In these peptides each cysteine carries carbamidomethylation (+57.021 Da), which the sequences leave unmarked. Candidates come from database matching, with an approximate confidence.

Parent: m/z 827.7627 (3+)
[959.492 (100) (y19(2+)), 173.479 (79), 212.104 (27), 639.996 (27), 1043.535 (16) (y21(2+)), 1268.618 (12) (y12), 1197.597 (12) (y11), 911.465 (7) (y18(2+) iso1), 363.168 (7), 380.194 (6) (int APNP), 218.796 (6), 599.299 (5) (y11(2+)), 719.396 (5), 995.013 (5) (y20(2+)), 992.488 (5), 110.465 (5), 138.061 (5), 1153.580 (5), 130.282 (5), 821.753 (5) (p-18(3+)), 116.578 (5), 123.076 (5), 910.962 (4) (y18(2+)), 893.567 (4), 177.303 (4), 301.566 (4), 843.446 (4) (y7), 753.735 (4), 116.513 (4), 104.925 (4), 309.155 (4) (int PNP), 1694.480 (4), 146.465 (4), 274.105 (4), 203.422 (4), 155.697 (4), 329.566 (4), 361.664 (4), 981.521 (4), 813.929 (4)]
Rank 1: LAPNPAPPAVADVAPDAAKGEEPQR 0.90
Modifications: none
Elemental formula: C108H173N31O36
Mass error: +0.1 ppm
Share of listed intensity explained: 43%
Cleavages seen: 7 of 24
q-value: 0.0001
Protein match: Formate dehydrogenase accessory protein FdhD, putative (DVU_0578, Q72EK0)
Location: 93-117
Measured neutral mass: 2480.266 Da
Stretches of unproven order: L1-N4, P8-V13, P15-A18, K19-R25

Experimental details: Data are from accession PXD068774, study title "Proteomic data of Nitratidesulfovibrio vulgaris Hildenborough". The sample comes from Nitratidesulfovibrio vulgaris str. Hildenborough. Conditions of this sample: strain: Hildenborough DSM 644; material: whole cell pellet; treatment: no sulfamethoxazole; dose: 0 µM; medium: hydrogen, acetate, sulfate; time: day 31, late stationary phase; extract: tryptic digest of crude extract. Proteolytic enzyme: trypsin. The instrument was Orbitrap Fusion, and the fragmentation method was HCD.